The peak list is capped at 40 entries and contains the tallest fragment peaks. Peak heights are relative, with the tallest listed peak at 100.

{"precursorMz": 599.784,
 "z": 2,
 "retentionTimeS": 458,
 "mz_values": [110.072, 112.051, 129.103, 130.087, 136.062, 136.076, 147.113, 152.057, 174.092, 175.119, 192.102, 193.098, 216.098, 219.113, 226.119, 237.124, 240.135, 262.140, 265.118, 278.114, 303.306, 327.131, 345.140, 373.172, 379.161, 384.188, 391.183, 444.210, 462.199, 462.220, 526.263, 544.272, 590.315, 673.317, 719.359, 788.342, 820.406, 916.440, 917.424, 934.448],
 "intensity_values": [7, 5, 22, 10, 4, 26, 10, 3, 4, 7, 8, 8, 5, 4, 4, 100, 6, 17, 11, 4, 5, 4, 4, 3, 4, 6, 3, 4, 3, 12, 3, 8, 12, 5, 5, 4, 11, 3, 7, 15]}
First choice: TYNTEKAEDK (confidence 99%)
PTMs: none | Chemical formula: C50H79N13O21 | Calculated mass: 1197.5513 Da | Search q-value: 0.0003 | Taxon: Mus musculus
Marked peaks:
  129.103 y1-H2O
  130.087 y1-NH3
  136.076 Y immonium
  147.113 y1
  216.098 internal NT
  237.124 a2
  262.140 y2
  265.118 b2
  278.114 internal YN
  327.131 internal NTE-H2O
  345.140 internal NTE
  373.172 y3-H2O
  379.161 b3
  391.183 y3
  444.210 y4-H2O
  462.199 b4-H2O
  462.220 y4
  590.315 y5
  719.359 y6
  820.406 y7
  916.440 y8-H2O
  917.424 y8-NH3
  934.448 y8

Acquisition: Source species: Mus musculus. Sample conditions: strain: C57BL/6J; material: isolated lung alveolar type 2 cells; genotype: Sftpc I73T knock-in (I73T/CreERT). For digestion, trypsin was used. Acquisition: HCD on Q Exactive HF.